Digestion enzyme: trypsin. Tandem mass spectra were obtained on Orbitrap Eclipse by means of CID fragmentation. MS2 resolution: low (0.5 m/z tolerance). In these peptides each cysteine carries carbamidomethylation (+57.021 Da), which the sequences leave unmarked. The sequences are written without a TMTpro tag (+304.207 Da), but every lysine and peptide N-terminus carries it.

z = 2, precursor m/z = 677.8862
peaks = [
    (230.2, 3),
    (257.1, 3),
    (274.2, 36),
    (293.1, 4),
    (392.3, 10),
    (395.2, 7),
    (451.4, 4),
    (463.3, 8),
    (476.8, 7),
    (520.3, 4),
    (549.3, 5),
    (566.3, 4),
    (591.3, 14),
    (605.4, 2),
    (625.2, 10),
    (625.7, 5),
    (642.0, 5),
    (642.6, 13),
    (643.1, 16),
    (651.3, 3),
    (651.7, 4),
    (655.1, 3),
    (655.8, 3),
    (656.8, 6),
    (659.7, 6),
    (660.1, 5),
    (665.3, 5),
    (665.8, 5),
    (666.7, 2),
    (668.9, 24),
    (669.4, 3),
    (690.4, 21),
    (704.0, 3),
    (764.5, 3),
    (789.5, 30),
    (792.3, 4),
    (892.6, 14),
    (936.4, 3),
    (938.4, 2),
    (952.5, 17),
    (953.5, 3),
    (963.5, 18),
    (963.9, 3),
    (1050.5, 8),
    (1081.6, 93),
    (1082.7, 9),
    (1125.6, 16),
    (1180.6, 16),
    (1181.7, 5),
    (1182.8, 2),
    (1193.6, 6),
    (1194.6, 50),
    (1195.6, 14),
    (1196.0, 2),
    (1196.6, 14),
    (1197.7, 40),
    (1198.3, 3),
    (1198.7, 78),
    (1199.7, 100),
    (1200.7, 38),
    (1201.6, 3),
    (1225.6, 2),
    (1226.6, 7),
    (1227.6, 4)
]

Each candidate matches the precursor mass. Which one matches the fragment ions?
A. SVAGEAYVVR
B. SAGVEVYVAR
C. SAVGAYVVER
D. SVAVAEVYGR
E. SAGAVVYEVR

Selected: E, SAGAVVYEVR.

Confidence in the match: 0.99
Fragment assignments: y2-NH3 (257.1) | y2 (274.2) | b1 (392.3) | b2 (463.3) | b3 (520.3) | y4-NH3 (549.3) | y4 (566.3) | b4 (591.3) | y5 (665.3) | p-H2O++ (668.9) | b5 (690.4) | y6 (764.5) | b6 (789.5) | y8 (892.6) | b7 (952.5) | b7 isotope (953.5) | y9 (963.5) | b8 (1081.6) | b8 isotope (1082.7) | b9 (1180.6) | b9 isotope (1181.7)